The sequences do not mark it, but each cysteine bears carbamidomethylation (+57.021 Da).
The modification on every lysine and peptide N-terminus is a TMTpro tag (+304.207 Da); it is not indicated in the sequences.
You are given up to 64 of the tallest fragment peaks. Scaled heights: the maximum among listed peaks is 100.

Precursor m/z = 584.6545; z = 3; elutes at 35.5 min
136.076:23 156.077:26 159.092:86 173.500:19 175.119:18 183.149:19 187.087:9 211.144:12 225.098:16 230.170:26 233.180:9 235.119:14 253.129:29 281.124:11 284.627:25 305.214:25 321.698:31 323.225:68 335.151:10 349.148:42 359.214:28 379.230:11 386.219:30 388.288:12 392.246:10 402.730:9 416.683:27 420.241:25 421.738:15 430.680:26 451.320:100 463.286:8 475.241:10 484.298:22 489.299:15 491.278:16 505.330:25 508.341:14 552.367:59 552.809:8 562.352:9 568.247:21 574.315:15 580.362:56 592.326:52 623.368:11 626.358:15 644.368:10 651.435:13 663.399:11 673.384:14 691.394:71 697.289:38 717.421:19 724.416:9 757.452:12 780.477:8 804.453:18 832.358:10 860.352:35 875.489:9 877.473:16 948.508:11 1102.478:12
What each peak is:
y1 +K	451.320
y2 +E	580.362
y3 +H	717.421
y3(2+)	359.214
y4 +S	804.453
y4(2+)	402.730
y5 +A	875.489
b1 +D	420.241
b2 +A	491.278
b3 +T	592.326
b4 +V	691.394
b5 +W	877.473
b6 +A	948.508
y2-H2O	562.352
b3-H2O	574.315
b4-H2O	673.384
a1	392.246
a2	463.286
a4	663.399
immonium W	159.092
intact tag	305.214
Candidates:
1. DATVWASHEK - secure, 99%
Modifications: only the fixed ones; Molecular formula: C66[13C]14H124N16[15N]4O23; Calculated mass: 1750.9499 Da; Bond coverage: 9 of 9; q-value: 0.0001; Order not fixed by the main ion series: none

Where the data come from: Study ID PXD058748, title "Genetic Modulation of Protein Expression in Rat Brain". The sample was sourced from Rattus norvegicus. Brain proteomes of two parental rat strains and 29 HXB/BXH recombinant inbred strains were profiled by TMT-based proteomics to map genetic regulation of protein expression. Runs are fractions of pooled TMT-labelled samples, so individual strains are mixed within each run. Sample details: material: whole brain. enzyme=trypsin. The instrument in this experiment was Orbitrap Fusion; ions were fragmented by HCD.